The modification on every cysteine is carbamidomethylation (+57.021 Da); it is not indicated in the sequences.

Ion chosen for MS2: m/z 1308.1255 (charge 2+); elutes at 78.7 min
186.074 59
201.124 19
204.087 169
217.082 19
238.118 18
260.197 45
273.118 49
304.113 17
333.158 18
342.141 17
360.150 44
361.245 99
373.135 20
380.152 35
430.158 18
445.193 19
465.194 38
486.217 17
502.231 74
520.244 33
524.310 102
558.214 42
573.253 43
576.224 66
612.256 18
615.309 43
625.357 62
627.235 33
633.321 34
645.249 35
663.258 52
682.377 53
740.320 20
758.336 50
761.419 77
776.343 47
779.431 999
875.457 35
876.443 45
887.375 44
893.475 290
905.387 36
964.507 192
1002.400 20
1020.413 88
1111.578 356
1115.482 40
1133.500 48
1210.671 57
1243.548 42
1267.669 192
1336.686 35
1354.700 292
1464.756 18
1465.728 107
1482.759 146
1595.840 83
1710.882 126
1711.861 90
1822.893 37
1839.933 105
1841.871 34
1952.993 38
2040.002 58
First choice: TDSSGQSLEDLQSGVFANPGTYTLK
Assignment confidence: almost certain, 99%
PTMs: none
Elemental formula: C112H175N29O43
Calculated monoisotopic mass: 2614.2399 Da
Intensity explained: 85%
Backbone bonds with an ion: 19 of 24
From protein: NTR domain-containing protein (DPMN_172131, A0A9D4E2J1)
Location: 411-435
Residues the ladder does not order: T1-D2, S4-Q6, G14-V15, L24-K25
Matched peaks:
ion	m/z
internal SL	201.12
b(2)	217.08
y(2)	260.20
internal SGQ	273.12
b(3)	304.11
internal FAN	333.16
internal SSGQ	360.15
y(3)	361.25
b(4)-H2O	373.14
b(5)-H2O	430.16
internal SLED	445.19
internal EDLQ	486.22
internal PGTYT	520.24
y(4)	524.31
b(6)-H2O	558.21
b(6)	576.22
y(5)	625.36
internal PGTYTL	633.32
b(7)-H2O	645.25
b(7)	663.26
y(6)	682.38
b(8)-H2O	758.34
y(7)-H2O	761.42
b(8)	776.34
y(7)	779.43
y(8)-H2O	875.46
y(8)-NH3	876.44
b(9)-H2O	887.38
y(8)	893.48
b(9)	905.39
y(9)	964.51
b(10)-H2O	1002.40
b(10)	1020.41
y(10)	1111.58
b(11)-H2O	1115.48
b(11)	1133.50
b(12)-H2O	1243.55
y(12)	1267.67
y(13)-H2O	1336.69
y(13)	1354.70
y(14)-H2O	1464.76
y(14)-NH3	1465.73
y(14)	1482.76
y(15)	1595.84
y(16)	1710.88
y(17)-NH3	1822.89
y(17)	1839.93
y(18)	1952.99

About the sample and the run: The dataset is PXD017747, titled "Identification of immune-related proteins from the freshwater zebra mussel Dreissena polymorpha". The origin of the sample is Dreissena polymorpha. The digest was prepared with trypsin. Tandem mass spectra were obtained on Q Exactive HF.